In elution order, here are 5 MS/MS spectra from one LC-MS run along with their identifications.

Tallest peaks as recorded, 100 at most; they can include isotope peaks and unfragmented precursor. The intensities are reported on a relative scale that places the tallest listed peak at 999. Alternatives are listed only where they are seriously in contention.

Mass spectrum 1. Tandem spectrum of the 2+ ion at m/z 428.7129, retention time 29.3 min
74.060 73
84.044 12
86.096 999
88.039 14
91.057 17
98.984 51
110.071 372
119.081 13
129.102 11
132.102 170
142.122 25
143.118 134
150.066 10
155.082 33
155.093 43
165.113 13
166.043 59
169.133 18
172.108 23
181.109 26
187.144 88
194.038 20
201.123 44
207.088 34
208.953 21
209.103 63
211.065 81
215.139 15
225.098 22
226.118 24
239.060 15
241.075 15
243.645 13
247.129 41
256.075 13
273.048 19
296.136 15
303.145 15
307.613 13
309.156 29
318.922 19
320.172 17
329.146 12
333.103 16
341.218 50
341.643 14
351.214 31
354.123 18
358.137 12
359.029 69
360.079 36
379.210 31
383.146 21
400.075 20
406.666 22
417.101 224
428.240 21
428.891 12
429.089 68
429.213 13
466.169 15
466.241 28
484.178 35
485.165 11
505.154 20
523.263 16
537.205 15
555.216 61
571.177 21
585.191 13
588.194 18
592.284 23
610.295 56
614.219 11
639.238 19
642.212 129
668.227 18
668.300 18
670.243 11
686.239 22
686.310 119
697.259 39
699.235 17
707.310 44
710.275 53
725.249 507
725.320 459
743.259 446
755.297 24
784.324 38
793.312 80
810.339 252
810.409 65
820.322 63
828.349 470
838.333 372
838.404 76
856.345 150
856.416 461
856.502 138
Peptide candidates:
1. GLAHSGSDL (confidence 99%)
Peak identities: immonium L/I 86.096, immonium D 88.039, immonium H 110.071, y1 132.102, a2 143.118, y2 247.129, AHS internal 296.136, a4 351.214, b4 379.210, b5 466.241, b6 523.263, b7-H2O 592.284, b7 610.295, y7-H2O 668.300, y7 686.310, b8-H2O 707.310, b8 725.320, precursor 856.416

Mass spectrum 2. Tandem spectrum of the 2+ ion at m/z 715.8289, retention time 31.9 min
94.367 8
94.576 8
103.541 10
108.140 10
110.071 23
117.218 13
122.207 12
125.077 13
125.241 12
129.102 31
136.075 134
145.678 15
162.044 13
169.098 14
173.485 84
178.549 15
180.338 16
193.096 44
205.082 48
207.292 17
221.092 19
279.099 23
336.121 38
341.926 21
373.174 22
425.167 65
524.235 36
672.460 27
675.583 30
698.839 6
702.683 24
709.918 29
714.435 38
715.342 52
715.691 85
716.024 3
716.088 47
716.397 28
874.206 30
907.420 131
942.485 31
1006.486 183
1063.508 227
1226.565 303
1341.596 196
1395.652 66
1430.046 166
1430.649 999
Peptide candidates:
1. KIM(ox)QSSSEVGYDA (confidence 90%)
Peak identities: immonium Y 136.075, GY-CO internal 193.096, y2 205.082, GY internal 221.092, YD internal 279.099, GYD internal 336.121, SEVG internal 373.174, y4 425.167, y5 524.235, b8 907.420, b9-CH4SO 942.485, b9 1006.486, b10 1063.508, b11 1226.565, b12 1341.596, precursor 1430.649

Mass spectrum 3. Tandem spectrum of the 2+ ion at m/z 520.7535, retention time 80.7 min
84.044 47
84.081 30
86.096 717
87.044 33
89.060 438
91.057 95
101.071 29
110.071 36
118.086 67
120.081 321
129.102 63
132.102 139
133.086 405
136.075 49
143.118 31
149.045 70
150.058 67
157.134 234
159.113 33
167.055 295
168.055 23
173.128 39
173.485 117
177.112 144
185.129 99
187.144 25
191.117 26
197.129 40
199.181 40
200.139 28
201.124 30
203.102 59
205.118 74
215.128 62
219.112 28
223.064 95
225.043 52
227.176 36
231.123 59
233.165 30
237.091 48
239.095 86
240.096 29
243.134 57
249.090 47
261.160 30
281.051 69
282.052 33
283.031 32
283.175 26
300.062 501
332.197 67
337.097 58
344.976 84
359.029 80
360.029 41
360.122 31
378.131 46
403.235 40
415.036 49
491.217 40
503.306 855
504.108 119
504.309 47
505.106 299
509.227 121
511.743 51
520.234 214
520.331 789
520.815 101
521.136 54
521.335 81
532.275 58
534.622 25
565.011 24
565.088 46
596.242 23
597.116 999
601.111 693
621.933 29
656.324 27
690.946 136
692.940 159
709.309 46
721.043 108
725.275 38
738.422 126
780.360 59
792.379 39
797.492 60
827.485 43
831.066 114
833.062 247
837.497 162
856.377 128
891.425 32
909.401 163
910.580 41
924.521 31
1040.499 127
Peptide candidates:
1. ALFAETM(ox)EL (confidence 99%)
Peak identities: immonium E-H2O 84.044, immonium L/I 86.096, immonium F 120.081, y1 132.102, a2 157.134, b2 185.129, y2-H2O 243.134, b3 332.197, ETM(ox)-H2O internal 360.122, ETM(ox) internal 378.131, b4 403.235, y4-H2O 491.217, y4 509.227, precursor-H2O++ 511.743, b5 532.275, y6 709.309, b7 780.360, y7-CH4SO 792.379, y7 856.377, b8 909.401, precursor 1040.499

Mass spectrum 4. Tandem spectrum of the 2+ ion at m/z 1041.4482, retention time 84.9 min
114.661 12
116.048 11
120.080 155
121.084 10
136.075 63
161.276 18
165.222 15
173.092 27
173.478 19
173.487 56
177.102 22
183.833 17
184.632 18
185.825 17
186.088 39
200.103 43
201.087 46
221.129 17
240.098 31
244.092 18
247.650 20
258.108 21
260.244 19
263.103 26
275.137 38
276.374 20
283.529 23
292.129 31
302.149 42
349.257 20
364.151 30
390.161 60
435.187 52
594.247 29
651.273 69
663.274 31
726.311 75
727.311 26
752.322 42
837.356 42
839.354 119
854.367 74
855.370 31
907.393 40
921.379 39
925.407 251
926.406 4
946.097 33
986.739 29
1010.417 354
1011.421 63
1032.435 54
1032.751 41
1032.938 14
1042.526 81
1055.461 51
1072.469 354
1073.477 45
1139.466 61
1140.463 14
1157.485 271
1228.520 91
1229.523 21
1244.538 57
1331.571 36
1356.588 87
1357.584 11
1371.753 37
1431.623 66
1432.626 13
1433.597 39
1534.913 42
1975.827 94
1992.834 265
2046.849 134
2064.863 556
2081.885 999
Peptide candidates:
1. ATFDYQQAFGNSTGGFDGQA (confidence 99%)
Peak identities: immonium F 120.080, immonium F iso1 121.084, immonium Y 136.075, b2 173.092, GQ internal 186.088, y2-H2O 200.103, y2-NH3 201.087, y3-NH3 258.108, FD internal 263.103, y3 275.137, YQ internal 292.129, b3-H2O 302.149, TFD internal 364.151, y4 390.161, b4 435.187, y6 594.247, y7 651.273, b6 726.311, b6 iso1 727.311, y8 752.322, y9 839.354, b7 854.367, b7 iso1 855.370, b8-H2O 907.393, b8 925.407, b8 iso1 926.406, y11 1010.417, y11 iso1 1011.421, precursor-H2O++ 1032.435, precursor-H2O++ iso1 1032.938, b9 1072.469, b9 iso1 1073.477, y12-H2O 1139.466, y12-H2O iso1 1140.463, y12 1157.485, y13 1228.520, y13 iso1 1229.523, y14 1356.588, y14 iso1 1357.584, b13 1431.623, b13 iso1 1432.626, b19-NH3 1975.827, b19 1992.834, precursor 2081.885

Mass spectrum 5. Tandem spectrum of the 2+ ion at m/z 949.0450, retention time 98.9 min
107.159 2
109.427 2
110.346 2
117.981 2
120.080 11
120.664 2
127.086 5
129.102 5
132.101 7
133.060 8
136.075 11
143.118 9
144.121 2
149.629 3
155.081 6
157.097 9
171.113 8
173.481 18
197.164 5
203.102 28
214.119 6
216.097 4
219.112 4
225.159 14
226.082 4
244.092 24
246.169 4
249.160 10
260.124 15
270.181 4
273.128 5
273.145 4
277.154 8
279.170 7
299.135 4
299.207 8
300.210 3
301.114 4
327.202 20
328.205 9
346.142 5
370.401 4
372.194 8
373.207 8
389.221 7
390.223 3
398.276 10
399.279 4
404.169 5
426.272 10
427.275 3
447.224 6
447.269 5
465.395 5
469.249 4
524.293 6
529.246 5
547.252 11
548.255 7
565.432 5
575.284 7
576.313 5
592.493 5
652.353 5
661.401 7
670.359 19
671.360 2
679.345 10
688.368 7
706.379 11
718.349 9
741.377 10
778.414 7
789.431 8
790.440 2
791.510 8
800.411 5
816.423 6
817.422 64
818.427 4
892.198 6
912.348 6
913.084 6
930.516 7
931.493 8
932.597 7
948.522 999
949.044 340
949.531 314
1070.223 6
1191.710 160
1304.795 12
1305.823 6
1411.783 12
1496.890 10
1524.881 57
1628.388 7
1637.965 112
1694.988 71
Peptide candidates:
1. YLTSQLPPLREIILGPS (confidence 90%)
Peak identities: GP-CO internal 127.086, immonium Y 136.075, LG-CO internal 143.118, LG-CO internal iso1 144.121, GP internal 155.081, LG internal 171.113, y2 203.102, SQ internal 216.097, a2 249.160, y3 260.124, b2 277.154, y4 373.207, b4-H2O 447.224, b5-H2O 575.284, b6-H2O 688.368, b6 706.379, precursor++ 949.044, y11 1191.710, y12 1304.795, b12 1411.783, a13 1496.890, b13 1524.881, b14 1637.965, b15 1694.988

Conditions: Sample species: Homo sapiens. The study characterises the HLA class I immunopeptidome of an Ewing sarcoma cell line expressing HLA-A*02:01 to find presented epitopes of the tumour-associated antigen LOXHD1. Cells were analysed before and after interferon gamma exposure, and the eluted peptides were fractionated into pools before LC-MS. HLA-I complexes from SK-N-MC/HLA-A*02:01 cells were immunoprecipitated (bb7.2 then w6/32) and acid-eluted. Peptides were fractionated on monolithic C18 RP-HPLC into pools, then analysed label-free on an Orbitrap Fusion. Conditions of this sample: run type: fraction series; strain: SK-N-MC expressing HLA-A*02:01; material: cells; health: Ewing sarcoma; treatment: untreated; extract: HLA class I peptides (bb7.2 immunoprecipitation); fraction: 2. No protease step here; the peptides were measured undigested. Spectra from Orbitrap Fusion.